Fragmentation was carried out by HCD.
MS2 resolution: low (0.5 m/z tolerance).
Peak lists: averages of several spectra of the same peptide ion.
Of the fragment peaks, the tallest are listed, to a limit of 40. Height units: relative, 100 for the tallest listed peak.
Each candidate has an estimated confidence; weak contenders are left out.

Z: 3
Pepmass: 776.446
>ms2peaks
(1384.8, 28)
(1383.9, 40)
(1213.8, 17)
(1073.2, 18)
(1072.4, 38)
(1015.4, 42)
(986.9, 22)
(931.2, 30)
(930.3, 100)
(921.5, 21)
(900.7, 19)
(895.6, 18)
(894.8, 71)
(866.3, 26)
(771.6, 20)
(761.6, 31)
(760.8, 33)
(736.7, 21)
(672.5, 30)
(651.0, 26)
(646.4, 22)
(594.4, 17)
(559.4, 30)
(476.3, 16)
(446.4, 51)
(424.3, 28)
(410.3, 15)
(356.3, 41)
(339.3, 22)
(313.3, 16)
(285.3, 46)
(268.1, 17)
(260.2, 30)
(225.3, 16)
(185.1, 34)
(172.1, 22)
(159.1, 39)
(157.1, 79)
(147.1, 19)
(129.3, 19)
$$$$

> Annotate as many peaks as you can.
{"y(1) +K": 147.1, "y(2) +I": 260.2, "y(3) +W": 446.4, "y(4) +L": 559.4, "y(5) +L": 672.5, "y(6) +V": 771.6, "y(7) +E": 900.7, "y(10) +ANQ": 1213.8, "y(12) +GL": 1383.9, "y(13)^2 +H": 760.8, "y(15)^2 +PL": 866.3, "y(16)^2 +G": 894.8, "y(17)^2 +A": 930.3, "y(18)^2 +L": 986.9, "y(19)^2 +G": 1015.4, "y(20)^2 +N": 1072.4, "b(2) +AL": 185.1, "b(4) +NG": 356.3, "b(4)-NH3": 339.3, "a(2)": 157.1, "imm W": 159.1, "y(12)+i": 1384.8}

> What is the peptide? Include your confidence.
ALNGLAGPLHGLANQEVLLWIK 99%

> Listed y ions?
y1, y2, y3, y4, y5, y6, y7, y10, y12, y13, y15, y16, y17, y18, y19 and y20.